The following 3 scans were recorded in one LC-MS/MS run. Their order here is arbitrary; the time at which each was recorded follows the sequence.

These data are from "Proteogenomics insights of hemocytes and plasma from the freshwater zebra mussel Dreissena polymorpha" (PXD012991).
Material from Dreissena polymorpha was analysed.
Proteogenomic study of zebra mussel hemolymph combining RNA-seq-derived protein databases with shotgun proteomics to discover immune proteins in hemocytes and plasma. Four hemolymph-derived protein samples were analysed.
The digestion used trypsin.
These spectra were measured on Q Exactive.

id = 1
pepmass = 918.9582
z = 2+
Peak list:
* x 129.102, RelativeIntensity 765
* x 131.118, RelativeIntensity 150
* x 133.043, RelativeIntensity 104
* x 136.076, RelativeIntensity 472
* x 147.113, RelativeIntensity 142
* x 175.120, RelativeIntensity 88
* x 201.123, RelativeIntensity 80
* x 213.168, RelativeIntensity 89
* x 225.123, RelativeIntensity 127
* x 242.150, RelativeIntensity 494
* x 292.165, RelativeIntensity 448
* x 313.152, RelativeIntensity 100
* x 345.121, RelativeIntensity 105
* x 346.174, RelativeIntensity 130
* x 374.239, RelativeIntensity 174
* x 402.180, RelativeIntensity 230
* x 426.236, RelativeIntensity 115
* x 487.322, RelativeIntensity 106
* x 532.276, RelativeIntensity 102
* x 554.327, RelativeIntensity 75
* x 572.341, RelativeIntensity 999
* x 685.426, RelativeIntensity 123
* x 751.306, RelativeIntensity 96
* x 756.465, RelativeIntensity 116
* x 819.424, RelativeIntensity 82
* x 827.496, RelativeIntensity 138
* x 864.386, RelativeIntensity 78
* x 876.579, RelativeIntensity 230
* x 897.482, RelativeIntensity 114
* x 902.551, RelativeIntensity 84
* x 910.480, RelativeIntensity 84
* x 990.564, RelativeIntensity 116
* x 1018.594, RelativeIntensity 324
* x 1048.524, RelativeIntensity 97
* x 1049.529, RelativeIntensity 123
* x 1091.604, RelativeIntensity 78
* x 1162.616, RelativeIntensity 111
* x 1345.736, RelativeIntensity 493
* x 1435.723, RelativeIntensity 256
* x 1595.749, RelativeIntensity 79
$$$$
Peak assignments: 147.11 (y1), 374.24 (y3), 572.34 (y5), 685.43 (y6), 756.47 (y7), 827.50 (y8), 990.56 (y9), 1091.60 (y10), 1435.72 (y13), 1595.75 (y14), 242.15 (b2), 402.18 (b3), 129.10 (y1-H2O), 554.33 (y5-H2O), 225.12 (b2-NH3), 313.15 (int(PTN)), 345.12 (int(C(+57.02)PS)), 426.24 (int(IPTN)), 133.04 (imm. C(cam)), 136.08 (imm. Y)
Putative peptide: LQC(+57.02)PSC(+57.02)TYAAIPTNIK
Confidence: 0.99
RT: 57.2 min

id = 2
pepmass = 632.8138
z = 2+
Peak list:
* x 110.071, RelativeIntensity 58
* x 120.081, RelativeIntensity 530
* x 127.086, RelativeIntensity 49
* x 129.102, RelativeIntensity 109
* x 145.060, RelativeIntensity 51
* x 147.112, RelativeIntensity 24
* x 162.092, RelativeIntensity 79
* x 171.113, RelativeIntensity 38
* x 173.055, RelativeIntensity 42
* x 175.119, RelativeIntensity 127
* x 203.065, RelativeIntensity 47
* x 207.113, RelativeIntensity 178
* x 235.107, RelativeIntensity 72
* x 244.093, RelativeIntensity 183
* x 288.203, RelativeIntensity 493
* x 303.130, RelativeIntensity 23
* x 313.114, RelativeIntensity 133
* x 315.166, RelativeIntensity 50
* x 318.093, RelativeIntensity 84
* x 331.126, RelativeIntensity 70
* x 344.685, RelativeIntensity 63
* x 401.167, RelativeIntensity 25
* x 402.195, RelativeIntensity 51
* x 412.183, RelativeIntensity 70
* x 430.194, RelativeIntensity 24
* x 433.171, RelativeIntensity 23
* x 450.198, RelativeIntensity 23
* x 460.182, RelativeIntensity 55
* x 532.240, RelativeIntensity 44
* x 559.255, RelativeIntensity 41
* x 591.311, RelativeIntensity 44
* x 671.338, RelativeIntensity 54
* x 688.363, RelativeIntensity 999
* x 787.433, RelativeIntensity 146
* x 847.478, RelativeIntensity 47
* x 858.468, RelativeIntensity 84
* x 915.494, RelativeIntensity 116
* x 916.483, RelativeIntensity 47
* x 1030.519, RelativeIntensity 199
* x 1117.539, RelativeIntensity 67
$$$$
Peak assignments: 175.12 (y1), 288.20 (y2), 591.31 (y5), 688.36 (y6), 344.69 (y6²⁺), 787.43 (y7), 858.47 (y8), 915.49 (y9), 1030.52 (y10), 1117.54 (y11), 235.11 (b2), 671.34 (y6-NH3), 460.18 (b5-H2O), 559.26 (b6-H2O), 207.11 (a2), 145.06 (int(N(+0.98)G-CO)), 171.11 (int(AV)), 173.06 (int(N(+0.98)G)), 203.07 (int(SN(+0.98))), 244.09 (int(N(+0.98)GA)), 331.13 (int(SN(+0.98)GA)), 401.17 (int(PTSD)), 120.08 (imm. F)
Putative peptide: FSN(+0.98)GAVPTSDLR
Confidence: 0.98
RT: 45.8 min

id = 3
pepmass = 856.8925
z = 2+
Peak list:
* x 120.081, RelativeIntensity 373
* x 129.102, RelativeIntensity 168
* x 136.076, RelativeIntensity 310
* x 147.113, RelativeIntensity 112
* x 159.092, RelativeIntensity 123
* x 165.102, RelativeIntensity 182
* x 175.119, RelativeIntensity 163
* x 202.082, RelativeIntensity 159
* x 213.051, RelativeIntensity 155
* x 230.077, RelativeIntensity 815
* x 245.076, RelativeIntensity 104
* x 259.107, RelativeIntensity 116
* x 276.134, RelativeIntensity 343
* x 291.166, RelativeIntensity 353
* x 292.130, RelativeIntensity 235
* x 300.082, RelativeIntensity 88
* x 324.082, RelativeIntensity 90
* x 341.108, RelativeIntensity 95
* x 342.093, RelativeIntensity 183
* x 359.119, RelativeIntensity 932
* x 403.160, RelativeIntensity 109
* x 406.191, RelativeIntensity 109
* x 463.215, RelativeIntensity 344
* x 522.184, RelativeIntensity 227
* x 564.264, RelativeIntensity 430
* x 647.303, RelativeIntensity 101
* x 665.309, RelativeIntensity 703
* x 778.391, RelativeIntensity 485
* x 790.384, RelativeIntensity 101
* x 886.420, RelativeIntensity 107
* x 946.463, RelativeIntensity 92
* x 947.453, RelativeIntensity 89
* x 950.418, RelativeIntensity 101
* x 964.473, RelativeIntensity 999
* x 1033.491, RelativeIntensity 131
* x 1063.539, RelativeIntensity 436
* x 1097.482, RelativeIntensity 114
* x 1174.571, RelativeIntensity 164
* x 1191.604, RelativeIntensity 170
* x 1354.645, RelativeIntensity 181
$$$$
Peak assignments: 147.11 (y1), 291.17 (y3), 406.19 (y4), 463.22 (y5), 564.26 (y6), 665.31 (y7), 778.39 (y8), 964.47 (y9), 1063.54 (y10), 1191.60 (y11), 230.08 (b2), 359.12 (b3), 522.18 (b4), 129.10 (y1-H2O), 647.30 (y7-H2O), 946.46 (y9-H2O), 947.45 (y9-NH3), 1174.57 (y11-NH3), 213.05 (b2-NH3), 341.11 (b3-H2O), 342.09 (b3-NH3), 202.08 (a2), 245.08 (int(DE)), 292.13 (int(YQ)), 136.08 (imm. Y), 159.09 (imm. W)
Putative peptide: NDEYQVWLTTGDGSK
Confidence: 0.99
RT: 64.0 min